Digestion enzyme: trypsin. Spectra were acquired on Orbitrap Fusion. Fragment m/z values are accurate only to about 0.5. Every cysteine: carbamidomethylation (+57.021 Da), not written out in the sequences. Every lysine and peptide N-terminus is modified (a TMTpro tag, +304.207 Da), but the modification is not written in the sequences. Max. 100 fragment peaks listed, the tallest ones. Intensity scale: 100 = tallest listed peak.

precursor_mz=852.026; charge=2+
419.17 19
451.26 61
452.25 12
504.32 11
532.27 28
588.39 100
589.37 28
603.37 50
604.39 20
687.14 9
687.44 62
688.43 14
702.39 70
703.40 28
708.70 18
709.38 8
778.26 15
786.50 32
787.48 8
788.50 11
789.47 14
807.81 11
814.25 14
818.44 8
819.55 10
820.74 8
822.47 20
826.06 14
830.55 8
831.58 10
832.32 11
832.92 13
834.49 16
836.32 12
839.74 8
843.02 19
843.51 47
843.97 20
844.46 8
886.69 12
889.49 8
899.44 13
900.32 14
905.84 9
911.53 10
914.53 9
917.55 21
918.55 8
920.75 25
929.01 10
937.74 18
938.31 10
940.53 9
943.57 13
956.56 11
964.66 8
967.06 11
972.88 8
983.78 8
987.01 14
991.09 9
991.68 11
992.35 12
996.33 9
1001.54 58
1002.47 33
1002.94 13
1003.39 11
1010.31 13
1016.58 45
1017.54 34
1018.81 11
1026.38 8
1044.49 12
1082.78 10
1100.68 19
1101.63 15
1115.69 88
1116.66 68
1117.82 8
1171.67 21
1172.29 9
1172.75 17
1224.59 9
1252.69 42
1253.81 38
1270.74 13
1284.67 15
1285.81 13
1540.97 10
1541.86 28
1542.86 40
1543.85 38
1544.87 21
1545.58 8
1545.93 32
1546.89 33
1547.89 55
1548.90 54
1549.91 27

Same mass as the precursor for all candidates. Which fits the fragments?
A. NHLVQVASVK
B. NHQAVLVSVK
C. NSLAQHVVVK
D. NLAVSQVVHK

Candidate D: NLAVSQVVHK. In terms of matched b and y ions, the counts are 6 for A, 4 for B, 5 for C and 18 for D.

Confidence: 99%
Peak identities:
  419.17 b1
  451.26 y1
  452.25 y1 isotope
  504.32 a2
  532.27 b2
  588.39 y2
  589.37 y2 isotope
  603.37 b3
  604.39 b3 isotope
  687.44 y3
  688.43 y3 isotope
  702.39 b4
  703.40 b4 isotope
  786.50 y4
  787.48 y4 isotope
  789.47 b5
  843.02 p-H2O++
  899.44 b6-H2O
  914.53 y5
  917.55 b6
  918.55 b6 isotope
  1001.54 y6
  1002.47 y6 isotope
  1016.58 b7
  1017.54 b7 isotope
  1100.68 y7
  1101.63 y7 isotope
  1115.69 b8
  1116.66 b8 isotope
  1171.67 y8
  1252.69 b9
  1253.81 b9 isotope
  1284.67 y9
  1285.81 y9 isotope